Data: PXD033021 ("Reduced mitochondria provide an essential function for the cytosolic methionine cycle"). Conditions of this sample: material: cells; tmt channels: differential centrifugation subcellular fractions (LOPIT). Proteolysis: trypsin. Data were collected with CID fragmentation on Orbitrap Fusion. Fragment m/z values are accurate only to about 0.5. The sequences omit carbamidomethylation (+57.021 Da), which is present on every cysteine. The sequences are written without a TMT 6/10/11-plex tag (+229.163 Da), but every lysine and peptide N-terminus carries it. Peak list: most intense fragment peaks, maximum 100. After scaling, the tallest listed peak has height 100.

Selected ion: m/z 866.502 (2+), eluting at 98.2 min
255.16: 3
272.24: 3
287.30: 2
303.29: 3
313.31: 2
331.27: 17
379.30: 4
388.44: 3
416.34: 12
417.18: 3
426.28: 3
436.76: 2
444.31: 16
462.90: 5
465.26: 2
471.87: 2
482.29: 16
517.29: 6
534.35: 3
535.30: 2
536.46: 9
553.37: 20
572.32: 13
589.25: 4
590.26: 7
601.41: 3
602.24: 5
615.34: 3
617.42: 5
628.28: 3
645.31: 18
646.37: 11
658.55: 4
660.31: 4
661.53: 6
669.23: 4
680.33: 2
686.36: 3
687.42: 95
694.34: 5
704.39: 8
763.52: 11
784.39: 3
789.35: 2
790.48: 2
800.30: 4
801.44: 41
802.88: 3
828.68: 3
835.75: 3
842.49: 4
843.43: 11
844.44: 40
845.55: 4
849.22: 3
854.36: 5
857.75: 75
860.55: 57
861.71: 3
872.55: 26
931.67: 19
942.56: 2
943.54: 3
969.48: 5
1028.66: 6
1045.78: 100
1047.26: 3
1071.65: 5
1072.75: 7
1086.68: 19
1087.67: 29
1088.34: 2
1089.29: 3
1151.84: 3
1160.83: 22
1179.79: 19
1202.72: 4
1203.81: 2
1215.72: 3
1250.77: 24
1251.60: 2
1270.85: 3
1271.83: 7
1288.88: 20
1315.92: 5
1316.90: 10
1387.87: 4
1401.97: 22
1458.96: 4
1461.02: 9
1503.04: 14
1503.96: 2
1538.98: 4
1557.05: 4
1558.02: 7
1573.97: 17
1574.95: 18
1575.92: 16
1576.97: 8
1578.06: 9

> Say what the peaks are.
255.16 [y2-NH3], 272.24 [y2], 303.29 [a1], 331.27 [b1], 416.34 [a2], 426.28 [b2-H2O], 444.31 [b2], 465.26 [y4-NH3], 482.29 [y4], 536.46 [y5-NH3], 553.37 [y5], 572.32 [b3], 645.31 [y12++], 687.42 [b4], 763.52 [y7], 784.39 [b5-NH3], 801.44 [b5], 843.43 [y8-NH3], 844.44 [a6], 857.75 [precursor-H2O++], 860.55 [y8], 861.71 [y8 isotope], 872.55 [b6], 931.67 [y9], 969.48 [b7], 1028.66 [y10-NH3], 1045.78 [y10], 1160.83 [y11], 1179.79 [b9], 1250.77 [b10], 1251.60 [b10 isotope], 1270.85 [y12-H2O], 1271.83 [y12-NH3], 1288.88 [y12], 1401.97 [y13], 1461.02 [b12], 1558.02 [b13]

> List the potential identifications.
TIQDNAPPIAPIPR (99%)

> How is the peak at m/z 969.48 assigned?
Peak at m/z 969.48, assigned b7: the first 7 residues (TIQDNAP), charge 1+.